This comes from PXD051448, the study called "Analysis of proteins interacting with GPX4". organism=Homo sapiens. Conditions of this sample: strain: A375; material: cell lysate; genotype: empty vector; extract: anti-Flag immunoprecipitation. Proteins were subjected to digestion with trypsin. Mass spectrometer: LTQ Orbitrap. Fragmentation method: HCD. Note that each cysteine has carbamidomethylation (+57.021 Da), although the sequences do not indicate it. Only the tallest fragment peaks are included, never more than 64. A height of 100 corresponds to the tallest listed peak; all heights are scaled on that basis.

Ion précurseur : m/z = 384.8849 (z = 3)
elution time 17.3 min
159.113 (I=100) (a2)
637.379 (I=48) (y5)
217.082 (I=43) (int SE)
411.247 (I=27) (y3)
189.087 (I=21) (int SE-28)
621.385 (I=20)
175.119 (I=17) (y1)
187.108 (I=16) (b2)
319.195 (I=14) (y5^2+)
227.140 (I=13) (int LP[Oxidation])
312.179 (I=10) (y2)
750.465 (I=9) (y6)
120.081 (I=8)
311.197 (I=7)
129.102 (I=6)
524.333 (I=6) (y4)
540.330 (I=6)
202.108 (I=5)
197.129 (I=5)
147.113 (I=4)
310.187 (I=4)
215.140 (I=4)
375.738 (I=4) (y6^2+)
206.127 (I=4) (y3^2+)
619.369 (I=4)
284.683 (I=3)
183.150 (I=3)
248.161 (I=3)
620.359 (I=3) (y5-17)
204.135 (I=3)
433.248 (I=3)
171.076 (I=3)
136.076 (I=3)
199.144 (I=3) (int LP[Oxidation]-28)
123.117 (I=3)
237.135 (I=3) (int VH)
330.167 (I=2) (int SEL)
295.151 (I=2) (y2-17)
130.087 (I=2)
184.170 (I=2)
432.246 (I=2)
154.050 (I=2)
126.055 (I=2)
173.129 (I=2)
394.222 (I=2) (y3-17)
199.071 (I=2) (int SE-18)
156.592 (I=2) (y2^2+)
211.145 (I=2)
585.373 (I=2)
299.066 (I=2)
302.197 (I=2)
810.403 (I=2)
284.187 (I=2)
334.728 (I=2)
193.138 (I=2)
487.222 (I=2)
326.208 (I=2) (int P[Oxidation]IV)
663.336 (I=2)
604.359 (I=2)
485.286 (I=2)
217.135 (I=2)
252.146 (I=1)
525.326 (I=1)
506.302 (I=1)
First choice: SVSELP[Oxidation]IVHR - 75%
Neutral mass: 1151.633 Da